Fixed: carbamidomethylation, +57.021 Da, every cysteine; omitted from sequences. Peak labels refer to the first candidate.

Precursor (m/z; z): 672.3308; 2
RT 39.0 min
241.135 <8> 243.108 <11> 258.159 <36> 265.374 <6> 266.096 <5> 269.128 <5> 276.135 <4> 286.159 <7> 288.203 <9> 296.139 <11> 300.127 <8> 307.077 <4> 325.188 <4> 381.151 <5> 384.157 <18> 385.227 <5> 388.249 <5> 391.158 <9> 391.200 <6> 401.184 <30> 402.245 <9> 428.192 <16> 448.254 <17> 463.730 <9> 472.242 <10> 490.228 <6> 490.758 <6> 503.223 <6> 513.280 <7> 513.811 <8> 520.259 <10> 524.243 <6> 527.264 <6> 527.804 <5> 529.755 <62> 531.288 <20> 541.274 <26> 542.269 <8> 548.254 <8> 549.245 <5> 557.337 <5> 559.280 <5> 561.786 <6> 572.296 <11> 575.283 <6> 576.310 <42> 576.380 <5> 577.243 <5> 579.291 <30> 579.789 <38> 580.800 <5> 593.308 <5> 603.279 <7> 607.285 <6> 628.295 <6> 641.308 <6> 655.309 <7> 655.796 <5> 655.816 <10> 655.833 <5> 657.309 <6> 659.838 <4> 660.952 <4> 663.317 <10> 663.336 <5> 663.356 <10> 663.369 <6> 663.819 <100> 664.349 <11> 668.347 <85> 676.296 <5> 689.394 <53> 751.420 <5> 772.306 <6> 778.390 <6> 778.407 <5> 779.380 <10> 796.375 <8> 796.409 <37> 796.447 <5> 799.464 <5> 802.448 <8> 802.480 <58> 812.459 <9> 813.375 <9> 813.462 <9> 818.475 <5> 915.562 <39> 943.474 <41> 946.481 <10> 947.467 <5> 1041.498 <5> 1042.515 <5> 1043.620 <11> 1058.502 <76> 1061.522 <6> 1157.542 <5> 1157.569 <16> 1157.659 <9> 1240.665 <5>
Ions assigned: 258.159 (a2); 276.135 (int(FQ)); 286.159 (b2); 288.203 (y2); 381.151 (int(HEN)); 401.184 (b3); 402.245 (y3); 463.730 (y7-NH3^2); 472.242 (y7^2); 490.228 (int(VDFQ)); 513.280 (y4-H2O); 520.259 (a4); 529.755 (y8^2); 531.288 (y4); 548.254 (b4); 579.291 (y9^2); 579.789 (y9^2 isotope); 663.317 (precursor-H2O^2); 663.819 (precursor-NH3^2); 668.347 (y5); 778.390 (y6-H2O); 779.380 (y6-NH3); 796.409 (y6); 813.375 (b6); 943.474 (y7); 1058.502 (y8); 1157.569 (y9)
Best match: WVDFQHENIR (prob. 99%)
Formula: C61H86N18O17 | Calculated mass: 1342.6418 Da | Precursor mass error: +3.9 ppm | Measured neutral mass: 1342.647 Da | Peptide ends: one end was not made by the enzyme | Residues the ladder does not order: I9-R10

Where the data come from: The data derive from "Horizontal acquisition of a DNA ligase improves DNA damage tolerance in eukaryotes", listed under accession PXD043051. The sample was taken from Adineta vaga. Sample conditions: material: whole animal soluble protein extract. The protease here was trypsin. Instrument of acquisition: timsTOF Pro.